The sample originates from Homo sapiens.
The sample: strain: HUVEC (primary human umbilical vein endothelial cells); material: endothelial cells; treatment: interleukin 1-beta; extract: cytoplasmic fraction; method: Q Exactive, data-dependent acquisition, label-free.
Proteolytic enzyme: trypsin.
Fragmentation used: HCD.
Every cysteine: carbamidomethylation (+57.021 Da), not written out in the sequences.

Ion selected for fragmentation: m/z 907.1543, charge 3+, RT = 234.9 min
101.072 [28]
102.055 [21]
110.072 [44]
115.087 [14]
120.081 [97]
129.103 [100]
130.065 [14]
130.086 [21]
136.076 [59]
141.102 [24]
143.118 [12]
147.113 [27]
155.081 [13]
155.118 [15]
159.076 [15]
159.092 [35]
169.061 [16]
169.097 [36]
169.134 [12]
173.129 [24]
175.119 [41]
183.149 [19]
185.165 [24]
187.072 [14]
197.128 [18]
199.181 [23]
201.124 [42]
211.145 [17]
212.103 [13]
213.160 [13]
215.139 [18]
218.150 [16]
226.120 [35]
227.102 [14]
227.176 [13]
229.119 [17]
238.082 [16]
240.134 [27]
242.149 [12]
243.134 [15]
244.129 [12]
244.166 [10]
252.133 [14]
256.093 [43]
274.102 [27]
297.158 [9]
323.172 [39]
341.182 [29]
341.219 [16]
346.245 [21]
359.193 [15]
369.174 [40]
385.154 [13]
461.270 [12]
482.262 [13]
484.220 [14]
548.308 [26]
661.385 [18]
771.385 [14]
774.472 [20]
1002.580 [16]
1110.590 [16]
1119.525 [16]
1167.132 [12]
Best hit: EGSIILDAIREYEEVEVLLSDKAK
Match confidence: high
Mass error: +3.1 ppm; Source protein: ER degradation-enhancing alpha-mannosidase-like protein 3 (EDEM3, Q9BZQ6); Location: 771-794; Species: Homo sapiens; Neutral mass: 2718.441 Da
Explained peaks:
102.055,a1
129.103,y1-H2O
130.086,y1-NH3
136.076,immonium Y
147.113,y1
159.076,a2
169.061,b2-H2O
187.072,b2
201.124,y2-NH3
218.150,y2
256.093,b3-H2O
274.102,b3
346.245,y3
369.174,b4-H2O
461.270,y4
482.262,b5-H2O
548.308,y5
661.385,y6
774.472,y7
1002.580,y9
1110.590,y19²⁺
1167.132,y20²⁺